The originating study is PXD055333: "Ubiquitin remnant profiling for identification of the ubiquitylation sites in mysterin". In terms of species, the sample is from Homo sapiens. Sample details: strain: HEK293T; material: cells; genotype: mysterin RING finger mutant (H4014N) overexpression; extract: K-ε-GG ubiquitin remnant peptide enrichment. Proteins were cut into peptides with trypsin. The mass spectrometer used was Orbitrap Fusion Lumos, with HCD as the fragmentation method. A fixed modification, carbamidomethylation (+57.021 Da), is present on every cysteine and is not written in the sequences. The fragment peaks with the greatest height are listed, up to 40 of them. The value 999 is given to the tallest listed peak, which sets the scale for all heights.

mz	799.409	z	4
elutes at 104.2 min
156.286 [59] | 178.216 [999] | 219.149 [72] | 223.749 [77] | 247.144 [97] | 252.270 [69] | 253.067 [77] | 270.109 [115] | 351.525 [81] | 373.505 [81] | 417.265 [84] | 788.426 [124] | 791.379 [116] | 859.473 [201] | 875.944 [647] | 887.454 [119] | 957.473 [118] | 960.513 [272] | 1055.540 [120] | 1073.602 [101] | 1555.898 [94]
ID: VFQPSPLASQFELPGDFFNLTAEEIK(+114.04)R
Posterior probability: 90%
Modified residues: a diglycine remnant of ubiquitin on K26
Theoretical neutral mass: 3193.6084 Da
Intensity explained: 49%
Bonds covered: 8 of 26
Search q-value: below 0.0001
Protein: UBX domain-containing protein 6 (UBXN6, Q9BZV1)
Protein's organism: Homo sapiens
Observed mass: 3193.607 Da
Order not fixed by the main ion series: V1-F2, Q3-Q10, F11-L13, P14-N19, E23-I25, K26-R27
Matched peaks: y2 (417.265); y5 (788.426); y6 (859.473); y7 (960.513); y8 (1073.602); y14++ (875.944); b2 (247.144); b10 (1055.540); a2 (219.149); internal PGD (270.109)